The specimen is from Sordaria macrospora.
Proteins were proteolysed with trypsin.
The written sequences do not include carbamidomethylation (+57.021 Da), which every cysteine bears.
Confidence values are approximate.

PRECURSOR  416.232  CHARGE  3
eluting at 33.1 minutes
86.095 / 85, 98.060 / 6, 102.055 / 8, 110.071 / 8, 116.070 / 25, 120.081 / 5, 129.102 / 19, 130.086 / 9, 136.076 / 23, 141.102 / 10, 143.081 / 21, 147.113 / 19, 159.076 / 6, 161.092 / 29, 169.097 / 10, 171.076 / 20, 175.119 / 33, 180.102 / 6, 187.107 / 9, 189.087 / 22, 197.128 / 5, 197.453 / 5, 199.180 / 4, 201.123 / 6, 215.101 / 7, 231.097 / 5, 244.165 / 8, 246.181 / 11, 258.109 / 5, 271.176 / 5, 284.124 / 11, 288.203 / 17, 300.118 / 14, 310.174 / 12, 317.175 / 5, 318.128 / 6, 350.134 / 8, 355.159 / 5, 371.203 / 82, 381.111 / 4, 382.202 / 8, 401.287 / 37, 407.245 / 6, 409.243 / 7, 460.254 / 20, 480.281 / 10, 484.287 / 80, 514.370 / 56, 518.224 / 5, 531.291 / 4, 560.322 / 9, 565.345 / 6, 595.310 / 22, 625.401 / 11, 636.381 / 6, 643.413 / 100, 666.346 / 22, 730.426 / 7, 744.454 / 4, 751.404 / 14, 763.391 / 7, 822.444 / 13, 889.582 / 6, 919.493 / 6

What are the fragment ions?
y1 +K = 147.11, y2 +V = 246.18, y3 +Y = 409.24, y4 +A = 480.28, y5 +D = 595.31, y6 +A = 666.35, y7 +P = 763.39, y7(2+) = 382.20, b3 +RVD = 371.20, b4 +L = 484.29, y1-H2O = 129.10, y1-NH3 = 130.09, b2-NH3(2+) = 120.08, internal-ADA = 258.11, internal-PAD = 284.12, internal-DAY = 350.13, internal-PADA = 355.16, internal-PADAY = 518.22, immonium L/I = 86.10, immonium Y = 136.08

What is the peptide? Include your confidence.
1. RVDLPADAYVK (confidence 99%)

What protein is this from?
Piwi domain-containing protein (SMACR_08605, A0A8S8ZP79), residues 16 to 26.

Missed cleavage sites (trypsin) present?
It contains 1, located after R1.

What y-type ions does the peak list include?
y1, y2, y3, y4, y5, y6 and y7.

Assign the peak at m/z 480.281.
m/z 480.281 represents y4, namely the last 4 residues (AYVK), charge 1+.